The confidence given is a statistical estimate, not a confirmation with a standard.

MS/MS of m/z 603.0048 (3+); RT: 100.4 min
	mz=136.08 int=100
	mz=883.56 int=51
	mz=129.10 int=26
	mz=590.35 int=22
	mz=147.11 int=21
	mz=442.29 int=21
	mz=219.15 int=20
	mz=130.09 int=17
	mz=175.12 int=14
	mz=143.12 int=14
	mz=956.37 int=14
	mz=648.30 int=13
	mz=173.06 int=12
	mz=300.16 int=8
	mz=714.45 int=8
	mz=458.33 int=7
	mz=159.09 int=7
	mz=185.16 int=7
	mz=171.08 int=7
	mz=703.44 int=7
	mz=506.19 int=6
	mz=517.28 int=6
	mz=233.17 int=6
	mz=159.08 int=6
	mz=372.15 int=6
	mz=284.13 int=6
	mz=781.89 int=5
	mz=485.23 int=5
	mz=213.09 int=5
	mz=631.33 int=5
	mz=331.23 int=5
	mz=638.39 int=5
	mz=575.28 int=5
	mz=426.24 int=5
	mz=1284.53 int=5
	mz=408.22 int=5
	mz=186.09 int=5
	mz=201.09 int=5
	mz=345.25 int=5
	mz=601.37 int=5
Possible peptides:
- NAADLYLYPNTLIVVK (0.99)
Modified residues: none
Formula: C85H135N19O24
Error: -0.1 ppm
Bond coverage: 8 of 15
Protein's organism: Escherichia coli
Precursor neutral mass: 1805.993 Da
What each peak is: y1-H2O = 129.10, y1-NH3 = 130.09, imm Y = 136.08, y1 = 147.11, b2 = 186.09, internal ADL = 300.16, y3 = 345.25, b4 = 372.15, internal PNTL = 426.24, y8^2+ = 442.29, y4 = 458.33, b5 = 485.23, internal PNTLIV = 638.39, b6 = 648.30, y8 = 883.56

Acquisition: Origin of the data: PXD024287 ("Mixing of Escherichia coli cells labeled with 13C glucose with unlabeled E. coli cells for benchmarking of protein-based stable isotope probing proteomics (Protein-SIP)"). Material from Escherichia coli was analysed. Benchmark for protein-based stable isotope probing (Protein-SIP) algorithms. Escherichia coli was grown to near-complete labeling on M9 glucose in which 1% or 10% of the glucose was single-carbon (13C2) or fully labeled (13C1-6) 13C glucose, in triplicate cultures. Labeled cells were then mixed with unlabeled cells at fixed ratios (50% to 99% unlabeled) to test quantification of partial labeling. Sample details: strain: K-12; material: cell pellet; medium: M9 minimal medium with glucose. Cleavage enzyme: trypsin. Fragmentation by HCD; spectra measured on Q Exactive Plus.